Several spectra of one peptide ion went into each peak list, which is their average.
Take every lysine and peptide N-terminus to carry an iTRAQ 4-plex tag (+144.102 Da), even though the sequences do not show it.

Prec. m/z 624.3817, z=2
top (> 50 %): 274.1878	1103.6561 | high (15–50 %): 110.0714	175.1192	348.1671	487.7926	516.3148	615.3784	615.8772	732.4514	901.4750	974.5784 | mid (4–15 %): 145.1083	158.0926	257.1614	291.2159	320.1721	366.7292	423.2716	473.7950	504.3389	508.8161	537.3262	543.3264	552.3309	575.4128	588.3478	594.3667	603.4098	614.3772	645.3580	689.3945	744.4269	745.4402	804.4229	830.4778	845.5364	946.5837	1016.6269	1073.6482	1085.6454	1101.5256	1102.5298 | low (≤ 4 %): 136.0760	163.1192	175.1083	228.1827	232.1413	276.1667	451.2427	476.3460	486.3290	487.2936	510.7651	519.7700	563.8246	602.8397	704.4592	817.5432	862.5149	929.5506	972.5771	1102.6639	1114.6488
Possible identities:
* SKVELEVR | 0.99
Modifications: only the fixed ones
Formula: C49[13C]6H98N14[15N]2O16
Share of listed intensity explained: 58%
Backbone bonds with an ion: 7 of 7
Residues the ladder does not order: none
Fragment annotation:
cleaved tag 145.1083
y1-NH3 158.0926
y1 175.1192
b1 232.1413
y2-NH3 257.1614
y2 274.1878
b4++ 366.7292
b5++ 423.2716
a2 476.3460
b2-H2O 486.3290
b6++ 487.7926
b2 504.3389
y7++ 508.8161
y4 516.3148
b7++ 537.3262
a3 575.4128
b3 603.4098
parent-H2O++ 615.3784
parent-H2O++ isotope 615.8772
y5 645.3580
a4 704.4592
b4 732.4514
y6 744.4269
y6 isotope 745.4402
a5 817.5432
b5 845.5364
a6 946.5837
b6 974.5784
y7 1016.6269
b7 1073.6482

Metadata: Sampled organism(s): Plasmodium falciparum. Fragmentation type: HCD.